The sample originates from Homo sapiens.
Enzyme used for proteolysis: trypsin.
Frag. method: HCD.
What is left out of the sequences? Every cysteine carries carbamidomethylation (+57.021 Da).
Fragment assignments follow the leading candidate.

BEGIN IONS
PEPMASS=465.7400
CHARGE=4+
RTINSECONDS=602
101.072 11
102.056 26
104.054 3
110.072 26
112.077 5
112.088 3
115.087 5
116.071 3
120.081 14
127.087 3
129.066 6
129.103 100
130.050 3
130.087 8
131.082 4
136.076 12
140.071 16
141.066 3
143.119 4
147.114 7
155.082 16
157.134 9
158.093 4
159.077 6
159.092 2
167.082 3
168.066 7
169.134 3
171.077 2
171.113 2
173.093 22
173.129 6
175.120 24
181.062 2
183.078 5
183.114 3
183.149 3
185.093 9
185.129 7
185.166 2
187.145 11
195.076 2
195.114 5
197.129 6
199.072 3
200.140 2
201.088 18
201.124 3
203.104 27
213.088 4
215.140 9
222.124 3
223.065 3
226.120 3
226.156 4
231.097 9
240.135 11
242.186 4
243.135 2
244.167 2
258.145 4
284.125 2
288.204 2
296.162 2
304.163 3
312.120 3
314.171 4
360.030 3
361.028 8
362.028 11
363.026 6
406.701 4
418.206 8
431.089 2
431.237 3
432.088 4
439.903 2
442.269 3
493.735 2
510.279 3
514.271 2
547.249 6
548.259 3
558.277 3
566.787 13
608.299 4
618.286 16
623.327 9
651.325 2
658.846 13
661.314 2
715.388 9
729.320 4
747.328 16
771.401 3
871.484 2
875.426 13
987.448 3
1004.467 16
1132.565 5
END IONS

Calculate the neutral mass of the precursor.
Take the m/z, subtract 1.00728, multiply what remains by 4, and you get 1858.931 Da.

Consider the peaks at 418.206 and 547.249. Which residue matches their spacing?
The gap is 129.043, which matches glutamate (E), residue mass 129.043.

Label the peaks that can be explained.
[(175.120, "y1"), (304.163, "y2"), (418.206, "y3"), (547.249, "y4"), (618.286, "y5"), (747.328, "y6"), (875.426, "y7"), (1004.467, "y8"), (1132.565, "y9"), (566.787, "y9++"), (623.327, "y10++"), (658.846, "y11++"), (715.388, "y12++"), (231.097, "b2"), (158.093, "y1-NH3"), (729.320, "y6-H2O"), (987.448, "y8-NH3"), (493.735, "y8-H2O++"), (558.277, "y9-NH3++"), (771.401, "y13-NH3++"), (213.088, "b2-H2O"), (284.125, "b3-H2O"), (203.104, "a2"), (296.162, "int AEI-H2O"), (314.171, "int AEI"), (442.269, "int ALKE"), (102.056, "E immonium"), (112.088, "R-NH3 immonium")]

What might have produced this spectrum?
TEAEIALKEKEAENER - firm, 99%